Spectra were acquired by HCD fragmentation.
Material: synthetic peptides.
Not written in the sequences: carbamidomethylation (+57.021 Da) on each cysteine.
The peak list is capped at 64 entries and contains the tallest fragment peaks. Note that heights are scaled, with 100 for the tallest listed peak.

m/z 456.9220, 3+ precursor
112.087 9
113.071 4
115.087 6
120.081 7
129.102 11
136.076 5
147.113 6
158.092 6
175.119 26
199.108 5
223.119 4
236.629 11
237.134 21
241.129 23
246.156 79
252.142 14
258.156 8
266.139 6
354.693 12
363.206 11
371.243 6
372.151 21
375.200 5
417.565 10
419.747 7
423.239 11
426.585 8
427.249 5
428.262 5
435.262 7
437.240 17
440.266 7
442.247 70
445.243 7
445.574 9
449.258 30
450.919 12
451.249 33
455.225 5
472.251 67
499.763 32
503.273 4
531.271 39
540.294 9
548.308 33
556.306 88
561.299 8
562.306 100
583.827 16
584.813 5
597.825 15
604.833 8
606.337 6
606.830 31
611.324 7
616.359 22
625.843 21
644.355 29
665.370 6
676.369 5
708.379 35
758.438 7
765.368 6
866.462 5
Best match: TRLCLPRPEAR (99%)
Mods: only the fixed ones | Precursor error: -1.0 ppm | Cleavages seen: 9 of 10
Interpreted peaks: [(175.119, "y1"), (246.156, "y2"), (375.200, "y3"), (472.251, "y4"), (236.629, "y4^2"), (363.206, "y6^2"), (419.747, "y7^2"), (499.763, "y8^2"), (556.306, "y9^2"), (423.239, "y10^3"), (258.156, "b2"), (371.243, "b3"), (531.271, "b4"), (266.139, "b4^2"), (644.355, "b5"), (449.258, "b7^2"), (562.306, "b9^2"), (597.825, "b10^2"), (158.092, "y1-NH3"), (455.225, "y4-NH3"), (611.324, "y5-NH3"), (708.379, "y6-NH3"), (354.693, "y6-NH3^2"), (625.843, "y10-NH3^2"), (241.129, "b2-NH3"), (503.273, "a4"), (616.359, "a5"), (450.919, "p-H2O^3"), (451.249, "p-NH3^3"), (112.087, "R-NH3 immonium")]